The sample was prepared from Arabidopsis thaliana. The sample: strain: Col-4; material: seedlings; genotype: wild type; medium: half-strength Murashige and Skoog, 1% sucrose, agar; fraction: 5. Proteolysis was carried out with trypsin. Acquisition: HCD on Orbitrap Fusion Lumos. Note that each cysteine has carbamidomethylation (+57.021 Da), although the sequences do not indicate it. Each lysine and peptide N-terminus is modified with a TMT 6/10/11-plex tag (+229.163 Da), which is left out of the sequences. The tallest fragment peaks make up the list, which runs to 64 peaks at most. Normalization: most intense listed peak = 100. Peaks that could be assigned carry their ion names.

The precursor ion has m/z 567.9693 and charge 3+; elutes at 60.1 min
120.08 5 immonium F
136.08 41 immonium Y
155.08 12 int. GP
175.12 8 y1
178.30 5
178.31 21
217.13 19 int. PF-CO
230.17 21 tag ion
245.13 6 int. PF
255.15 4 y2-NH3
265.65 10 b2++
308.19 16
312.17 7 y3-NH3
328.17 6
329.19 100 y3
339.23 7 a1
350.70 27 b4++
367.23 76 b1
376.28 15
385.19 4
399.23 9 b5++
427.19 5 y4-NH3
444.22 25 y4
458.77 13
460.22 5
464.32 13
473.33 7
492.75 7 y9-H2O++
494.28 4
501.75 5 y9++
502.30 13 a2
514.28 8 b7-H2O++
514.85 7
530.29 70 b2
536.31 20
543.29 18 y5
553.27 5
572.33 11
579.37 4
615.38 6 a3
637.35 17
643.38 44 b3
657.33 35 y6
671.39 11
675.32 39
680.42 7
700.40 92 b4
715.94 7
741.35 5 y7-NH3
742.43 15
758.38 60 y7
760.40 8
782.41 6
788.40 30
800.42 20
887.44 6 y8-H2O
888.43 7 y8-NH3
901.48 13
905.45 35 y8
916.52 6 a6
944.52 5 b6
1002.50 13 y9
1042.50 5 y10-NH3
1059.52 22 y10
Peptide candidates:
* HYLGPFTNVDGPR (high, 99%)
Formula: C75[13C]4H117N20[15N]O21 | Calculated monoisotopic mass: 1700.8837 Da | Mass error: +1.4 ppm | Matched intensity: 72% | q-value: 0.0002 | Stretches of unproven order: G11-P12
Likely interfering peptide: DDTNILYTCK [z=3] - y1 at 376.28, b2 at 460.22, y2 at 536.31, y3 at 637.35, b4 at 675.32, b5 at 788.40, y4 at 800.42, b6 at 901.48